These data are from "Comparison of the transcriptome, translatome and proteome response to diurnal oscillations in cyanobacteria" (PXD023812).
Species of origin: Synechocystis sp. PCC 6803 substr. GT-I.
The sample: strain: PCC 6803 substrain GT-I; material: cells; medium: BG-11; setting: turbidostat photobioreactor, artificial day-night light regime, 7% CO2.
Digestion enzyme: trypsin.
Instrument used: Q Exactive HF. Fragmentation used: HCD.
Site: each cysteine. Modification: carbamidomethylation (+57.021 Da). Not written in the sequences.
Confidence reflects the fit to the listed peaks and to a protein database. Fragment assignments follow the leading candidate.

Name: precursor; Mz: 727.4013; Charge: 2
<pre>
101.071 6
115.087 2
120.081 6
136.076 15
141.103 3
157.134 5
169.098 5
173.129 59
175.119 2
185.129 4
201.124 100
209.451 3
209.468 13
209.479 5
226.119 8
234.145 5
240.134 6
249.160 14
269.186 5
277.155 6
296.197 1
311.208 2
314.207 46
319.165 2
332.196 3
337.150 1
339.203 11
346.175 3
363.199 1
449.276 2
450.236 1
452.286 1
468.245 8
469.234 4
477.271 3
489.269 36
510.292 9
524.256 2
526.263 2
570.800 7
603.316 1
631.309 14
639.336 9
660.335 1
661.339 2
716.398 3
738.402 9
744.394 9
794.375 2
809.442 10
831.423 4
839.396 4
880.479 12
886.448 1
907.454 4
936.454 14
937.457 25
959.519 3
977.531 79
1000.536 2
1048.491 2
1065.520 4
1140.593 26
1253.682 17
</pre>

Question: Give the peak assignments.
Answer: 234.145 y2+ +SK | 510.292 y4+ +YL | 639.336 y5+ +E | 738.402 y6+ +V | 809.442 y7+ +A | 880.479 y8+ +A | 977.531 y9+ +P | 489.269 y9++ | 1140.593 y10+ +Y | 570.800 y10++ | 1253.682 y11+ +I | 201.124 b2+ +TV | 314.207 b3+ +I | 477.271 b4+ +Y | 716.398 b7+ +PAA | 959.519 y9-H2O+ | 296.197 b3-H2O+ | 173.129 a2+ | 449.276 a4+ | 141.103 int. PA-CO | 169.098 int. PA | 240.134 int. PAA | 249.160 int. IY-CO | 277.155 int. IY | 339.203 int. PAAV | 468.245 int. PAAVE | 631.309 int. PAAVEY | 136.076 imm(Y)

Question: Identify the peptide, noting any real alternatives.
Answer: TVIYPAAVEYLSK
Reliability: very high

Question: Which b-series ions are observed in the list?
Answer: b2, b3, b4 and b7.

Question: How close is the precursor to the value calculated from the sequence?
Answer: The calculated m/z is 727.4005, so the error is +1.1 ppm.

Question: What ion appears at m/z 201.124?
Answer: m/z 201.124 is assigned as b2+, that is, the first 2 residues (TV), charge 1+.